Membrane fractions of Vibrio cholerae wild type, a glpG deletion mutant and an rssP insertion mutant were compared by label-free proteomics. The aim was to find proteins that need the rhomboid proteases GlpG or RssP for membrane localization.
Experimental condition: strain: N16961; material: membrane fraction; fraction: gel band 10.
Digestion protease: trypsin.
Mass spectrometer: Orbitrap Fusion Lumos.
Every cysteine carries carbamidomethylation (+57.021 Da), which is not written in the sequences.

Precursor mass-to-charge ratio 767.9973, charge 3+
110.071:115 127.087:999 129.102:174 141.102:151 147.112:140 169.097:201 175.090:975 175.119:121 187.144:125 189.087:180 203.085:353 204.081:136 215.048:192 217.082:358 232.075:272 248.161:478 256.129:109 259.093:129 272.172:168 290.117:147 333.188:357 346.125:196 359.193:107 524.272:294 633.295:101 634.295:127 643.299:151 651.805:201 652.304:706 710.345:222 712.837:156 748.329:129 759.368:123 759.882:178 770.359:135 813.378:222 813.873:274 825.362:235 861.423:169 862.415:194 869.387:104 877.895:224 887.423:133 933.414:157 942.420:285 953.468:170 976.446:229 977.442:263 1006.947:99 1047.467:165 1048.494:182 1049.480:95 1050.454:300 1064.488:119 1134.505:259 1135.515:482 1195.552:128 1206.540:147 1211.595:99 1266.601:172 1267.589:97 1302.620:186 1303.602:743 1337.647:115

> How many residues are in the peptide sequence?
Residues: 21.

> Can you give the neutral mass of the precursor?
Subtract 1.00728 from the m/z and multiply the result by 3: 2300.970 Da.

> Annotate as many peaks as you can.
y1 at 147.112, y2 at 248.161, y4 at 524.272, y6 at 710.345, y7 at 825.362, y8 at 953.468, y10 at 1195.552, y11 at 1266.601, y12 at 1337.647, y13^2 at 712.837, y15^2 at 813.378, y16^2 at 877.895, y17^2 at 942.420, y18^2 at 1006.947, y19^2 at 1050.454, b2 at 203.085, b3 at 290.117, y1-H2O at 129.102, y3-H2O at 359.193, y9-NH3 at 1064.488, y16-NH3^2 at 869.387, y17-H2O^2 at 933.414, a2 at 175.090, int. SEE at 346.125, y15^2+i at 813.873

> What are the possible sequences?
AMSEEESNSAANQKDADFETK
Confidence in the match: high, 99%
Not ruled out: none

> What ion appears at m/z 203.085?
At m/z 203.085: b2, corresponding to the first 2 residues (AM), charge 1+.

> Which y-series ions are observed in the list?
y1, y2, y4, y6, y7, y8, y10, y11, y12, y13, y15, y16, y17, y18 and y19.

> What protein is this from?
Sec-independent protein translocase protein TatA (tatA, P57051), residues 42 to 62.

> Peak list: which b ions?
b2 and b3.